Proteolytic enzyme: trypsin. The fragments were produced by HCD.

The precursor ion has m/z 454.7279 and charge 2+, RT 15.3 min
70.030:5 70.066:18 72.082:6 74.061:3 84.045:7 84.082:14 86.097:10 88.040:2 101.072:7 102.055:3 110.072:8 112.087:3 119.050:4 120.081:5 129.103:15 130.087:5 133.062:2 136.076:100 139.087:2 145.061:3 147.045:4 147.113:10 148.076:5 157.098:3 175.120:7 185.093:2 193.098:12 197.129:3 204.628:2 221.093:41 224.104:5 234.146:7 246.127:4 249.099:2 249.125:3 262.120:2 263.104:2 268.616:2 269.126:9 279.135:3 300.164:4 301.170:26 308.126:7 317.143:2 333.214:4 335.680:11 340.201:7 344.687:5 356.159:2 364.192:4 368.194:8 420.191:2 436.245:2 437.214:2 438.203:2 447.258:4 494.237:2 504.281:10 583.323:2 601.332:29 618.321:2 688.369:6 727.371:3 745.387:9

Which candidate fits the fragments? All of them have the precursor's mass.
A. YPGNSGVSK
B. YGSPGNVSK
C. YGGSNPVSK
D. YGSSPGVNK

Answer: B
Matched b and y ions per candidate: 4 for A, 12 for B, 7 for C and 8 for D.

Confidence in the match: high, 99%
Marked peaks: 70.066 = imm. P, 72.082 = imm. V, 84.082 = imm. K-NH3, 129.103 = y1-H2O+, 130.087 = y1-NH3+, 136.076 = imm. Y, 145.061 = int(GS), 147.113 = y1+, 157.098 = int(SP-CO), 185.093 = int(SP), 193.098 = a2+, 221.093 = b2+, 234.146 = y2+, 269.126 = int(PGN), 301.170 = y6++, 308.126 = b3+, 333.214 = y3+, 335.680 = y7-H2O++, 344.687 = y7++, 356.159 = int(SPGN), 364.192 = y8-H2O++, 368.194 = int(PGNV), 447.258 = y4+, 504.281 = y5+, 583.323 = y6-H2O+, 601.332 = y6+, 688.369 = y7+, 727.371 = y8-H2O+, 745.387 = y8+